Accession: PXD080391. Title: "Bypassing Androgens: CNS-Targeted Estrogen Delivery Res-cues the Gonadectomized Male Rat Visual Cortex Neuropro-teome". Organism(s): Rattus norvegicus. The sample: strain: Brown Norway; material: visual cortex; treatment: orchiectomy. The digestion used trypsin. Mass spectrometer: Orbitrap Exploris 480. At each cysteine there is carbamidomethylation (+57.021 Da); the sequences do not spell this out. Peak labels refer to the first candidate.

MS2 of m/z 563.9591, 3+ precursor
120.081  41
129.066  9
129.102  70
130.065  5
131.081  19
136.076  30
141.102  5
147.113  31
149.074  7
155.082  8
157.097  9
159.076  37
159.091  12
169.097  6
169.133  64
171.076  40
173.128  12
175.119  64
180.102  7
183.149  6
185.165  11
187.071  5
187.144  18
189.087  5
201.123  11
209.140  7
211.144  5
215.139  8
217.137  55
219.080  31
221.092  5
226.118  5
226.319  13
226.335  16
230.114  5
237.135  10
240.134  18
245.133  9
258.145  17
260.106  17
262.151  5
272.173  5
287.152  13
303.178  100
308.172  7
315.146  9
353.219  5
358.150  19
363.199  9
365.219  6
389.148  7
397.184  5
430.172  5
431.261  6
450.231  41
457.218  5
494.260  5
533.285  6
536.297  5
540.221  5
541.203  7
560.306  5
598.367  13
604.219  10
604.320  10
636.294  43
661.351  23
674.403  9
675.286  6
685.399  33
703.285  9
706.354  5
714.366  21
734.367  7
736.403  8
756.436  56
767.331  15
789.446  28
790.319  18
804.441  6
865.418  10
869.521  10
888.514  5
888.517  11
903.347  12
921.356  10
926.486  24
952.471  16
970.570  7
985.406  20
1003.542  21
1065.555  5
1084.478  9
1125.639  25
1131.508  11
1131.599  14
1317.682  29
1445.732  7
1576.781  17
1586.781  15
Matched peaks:
y1 +K	147.113
y4 +NGL	431.261
y5 +E	560.306
y6 +T	661.351
y7 +K	789.446
y8 +V	888.514
y9 +D	1003.542
y10 +Q	1131.599
y11 +W	1317.682
y12 +Q	1445.732
y13 +M	1576.781
b2 +IM	245.133
y1-18	129.102
y12-18^2	714.366
a2	217.137
imm(W)	159.091
Putative peptide: IMQWQDVKTENGLK (0.99)
Mods: none | Formula: C74H120N20O23S | Theoretical neutral mass: 1688.8556 Da | Error: -0.1 ppm | Share of listed intensity explained: 22% | Cleavages seen: 11 of 13 | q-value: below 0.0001 | Measured neutral mass: 1688.855 Da | Residues the ladder does not order: N11-L13
Likely co-fragmented peptide: DMGYHVSMMADSTSR [z=3] - y1 175.119, y2 262.151, y3 363.199, y4 450.231, b5 604.219, y6 636.294, b6 703.285, y7 767.331, b7 790.319, b8 921.356, y9 985.406, y10 1084.478